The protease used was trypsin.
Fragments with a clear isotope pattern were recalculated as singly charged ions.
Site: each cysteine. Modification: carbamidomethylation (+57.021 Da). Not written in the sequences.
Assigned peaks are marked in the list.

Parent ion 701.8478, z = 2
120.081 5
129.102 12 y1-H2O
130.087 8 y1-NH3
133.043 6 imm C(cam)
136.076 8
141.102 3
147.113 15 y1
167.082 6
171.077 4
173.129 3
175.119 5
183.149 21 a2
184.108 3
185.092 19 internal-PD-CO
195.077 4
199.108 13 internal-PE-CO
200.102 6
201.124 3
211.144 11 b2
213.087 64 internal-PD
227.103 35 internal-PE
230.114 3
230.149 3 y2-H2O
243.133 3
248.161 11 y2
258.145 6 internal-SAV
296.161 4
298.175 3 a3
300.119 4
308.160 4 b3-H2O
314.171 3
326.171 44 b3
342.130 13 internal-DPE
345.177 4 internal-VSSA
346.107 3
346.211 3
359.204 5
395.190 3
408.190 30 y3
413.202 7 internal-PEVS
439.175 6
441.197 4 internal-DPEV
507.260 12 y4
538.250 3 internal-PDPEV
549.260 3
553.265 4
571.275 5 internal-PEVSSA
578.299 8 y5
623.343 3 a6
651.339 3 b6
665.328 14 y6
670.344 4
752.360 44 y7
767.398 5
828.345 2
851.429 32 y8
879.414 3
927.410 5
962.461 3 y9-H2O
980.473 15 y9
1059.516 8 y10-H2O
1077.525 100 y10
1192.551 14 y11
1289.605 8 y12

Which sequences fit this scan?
{"LPDPEVSSAVCTK": "99%"}

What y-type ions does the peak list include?
y1, y2, y3, y4, y5, y6, y7, y8, y9, y10, y11 and y12.

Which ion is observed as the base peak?
The ion at m/z 1077.525 is y10, corresponding to the last 10 residues (PEVSSAVCTK), charge 1+.

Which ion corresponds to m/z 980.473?
At m/z 980.473: y9, corresponding to the last 9 residues (EVSSAVCTK), charge 1+.